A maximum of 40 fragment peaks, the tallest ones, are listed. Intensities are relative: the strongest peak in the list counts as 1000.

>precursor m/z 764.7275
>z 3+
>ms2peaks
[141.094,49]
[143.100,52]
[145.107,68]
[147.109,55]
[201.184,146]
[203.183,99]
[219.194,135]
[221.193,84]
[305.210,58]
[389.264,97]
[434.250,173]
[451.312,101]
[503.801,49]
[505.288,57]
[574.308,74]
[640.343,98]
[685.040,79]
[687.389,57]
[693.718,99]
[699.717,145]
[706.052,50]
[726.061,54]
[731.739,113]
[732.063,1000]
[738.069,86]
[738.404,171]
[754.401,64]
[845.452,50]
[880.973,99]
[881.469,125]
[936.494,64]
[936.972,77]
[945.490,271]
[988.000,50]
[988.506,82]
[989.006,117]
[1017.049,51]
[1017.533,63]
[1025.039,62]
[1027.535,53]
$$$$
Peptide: (+304.21)-EAS(+79.97)IVEGSENDRGLK(+304.21) 99%
Modifications: an iTRAQ 8-plex tag on the N-terminus, phosphorylation on S3 and an iTRAQ 8-plex tag on K15; Error: -0.6 ppm; Bonds covered: 7 of 14; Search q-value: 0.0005; Protein: Uncharacterized protein (PHATRDRAFT_42488, B7FRG7); Residues: 955-969; Measured neutral mass: 2291.161 Da
Ion assignments:
305.210	whole tag
389.264	y4^2
434.250	b1
451.312	y1
503.801	y6^2
505.288	b2
574.308	b3-98
640.343	y9^2
687.389	b4-98
732.063	p-98^3
754.401	y11^2
845.452	y13-98^2
880.973	y14-98^2
881.469	y14-98^2 13C

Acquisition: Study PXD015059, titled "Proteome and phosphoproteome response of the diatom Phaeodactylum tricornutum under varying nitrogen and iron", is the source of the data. Organism of origin: Phaeodactylum tricornutum. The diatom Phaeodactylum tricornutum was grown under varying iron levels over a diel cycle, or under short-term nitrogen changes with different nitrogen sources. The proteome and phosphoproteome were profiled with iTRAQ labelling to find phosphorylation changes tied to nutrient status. Experimental condition: material: cells. Digestion of the proteins employed trypsin. Instrument = LTQ Orbitrap Velos.